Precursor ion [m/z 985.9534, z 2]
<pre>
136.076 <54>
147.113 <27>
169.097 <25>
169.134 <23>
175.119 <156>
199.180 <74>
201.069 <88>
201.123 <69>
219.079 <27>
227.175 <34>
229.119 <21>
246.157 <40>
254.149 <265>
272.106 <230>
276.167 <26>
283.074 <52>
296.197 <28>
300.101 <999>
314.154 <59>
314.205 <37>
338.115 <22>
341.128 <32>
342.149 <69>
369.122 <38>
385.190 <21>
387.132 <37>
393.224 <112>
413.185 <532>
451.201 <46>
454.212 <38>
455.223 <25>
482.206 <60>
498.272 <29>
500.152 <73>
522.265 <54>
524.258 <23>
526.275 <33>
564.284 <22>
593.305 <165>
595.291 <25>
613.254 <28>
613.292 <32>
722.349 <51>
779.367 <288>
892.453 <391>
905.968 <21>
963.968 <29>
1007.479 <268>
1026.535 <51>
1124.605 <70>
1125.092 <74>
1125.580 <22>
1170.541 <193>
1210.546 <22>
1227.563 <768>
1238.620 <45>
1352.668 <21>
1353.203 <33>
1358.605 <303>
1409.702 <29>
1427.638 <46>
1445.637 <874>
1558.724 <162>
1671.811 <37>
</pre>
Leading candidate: AC[Nethylmaleimide]LISMGYDLGEAEFAR 99%
Mods: N-ethylmaleimide on C2
Formula: C86H131N21O28S2
Theoretical neutral mass: 1969.8914 Da
Precursor error: +0.4 ppm
Explained intensity: 82%
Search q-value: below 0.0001
Protein match: Actinin alpha 2 (Actn2, A0A8I6ARF4)
Location: 854-870
Protein's organism: Rattus norvegicus
Order not shown by the fragments: A1-C2
Assigned peaks: immonium Y (136.076), y1 (175.119), int. LI-28 (199.180), int. SM-18 (201.069), int. IS (201.123), int. SM (219.079), int. LI (227.175), int. DL (229.119), y2 (246.157), a2 (272.106), int. LIS-18 (296.197), b2 (300.101), int. C[Nethylmaleimide]L-28 (314.154), int. LIS (314.205), int. C[Nethylmaleimide]L (342.149), a3 (385.190), y3 (393.224), b3 (413.185), y4 (522.265), y5 (593.305), b5-18 (595.291), y6 (722.349), y7 (779.367), y8 (892.453), y9 (1007.479), y10 (1170.541), y11-17 (1210.546), y11 (1227.563), y12 (1358.605), y13-18 (1427.638), y13 (1445.637), y14 (1558.724), y15 (1671.811)

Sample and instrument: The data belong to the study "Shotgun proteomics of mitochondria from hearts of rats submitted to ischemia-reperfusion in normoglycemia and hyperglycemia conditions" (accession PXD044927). The sample was taken from Rattus norvegicus. Sample conditions: material: cardiac mitochondria; treatment: ex vivo ischemia-reperfusion; medium: hyperglycemic Krebs-Henseleit buffer. Enzyme: trypsin. Spectra were acquired on Q Exactive HF.